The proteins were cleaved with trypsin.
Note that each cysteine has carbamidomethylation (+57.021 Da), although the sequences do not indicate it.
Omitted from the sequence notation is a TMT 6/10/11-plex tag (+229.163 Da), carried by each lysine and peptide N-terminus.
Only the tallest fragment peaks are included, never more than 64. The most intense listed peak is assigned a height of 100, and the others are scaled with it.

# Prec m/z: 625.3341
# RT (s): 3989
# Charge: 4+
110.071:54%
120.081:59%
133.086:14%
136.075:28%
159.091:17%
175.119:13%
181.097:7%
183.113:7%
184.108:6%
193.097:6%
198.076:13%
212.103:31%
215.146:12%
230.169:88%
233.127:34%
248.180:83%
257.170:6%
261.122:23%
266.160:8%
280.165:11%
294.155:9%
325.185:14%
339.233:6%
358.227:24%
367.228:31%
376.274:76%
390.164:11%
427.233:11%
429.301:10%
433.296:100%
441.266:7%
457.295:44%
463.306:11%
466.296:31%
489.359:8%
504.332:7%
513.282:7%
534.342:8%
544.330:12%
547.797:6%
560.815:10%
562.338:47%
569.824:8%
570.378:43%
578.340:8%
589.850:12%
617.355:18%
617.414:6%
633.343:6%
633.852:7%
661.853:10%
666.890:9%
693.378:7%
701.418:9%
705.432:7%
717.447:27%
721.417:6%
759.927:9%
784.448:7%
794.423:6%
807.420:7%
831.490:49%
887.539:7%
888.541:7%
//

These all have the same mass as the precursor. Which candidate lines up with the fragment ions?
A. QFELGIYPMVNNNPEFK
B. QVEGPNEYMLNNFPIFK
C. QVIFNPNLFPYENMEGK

C

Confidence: 99%
Fragment matches:
y1 376.27
y2 433.30
y3 562.34
y4 693.38
y5 807.42
b1 358.23
b2 457.30
b3 570.38
b4 717.45
b5 831.49
y3-H2O 544.33
a2 429.30
internal NP-CO 184.11
internal NP 212.10
internal PY-CO 233.13
internal PY 261.12
internal PNL 325.19
internal PYE 390.16
immonium F 120.08
immonium Y 136.08
whole tag 230.17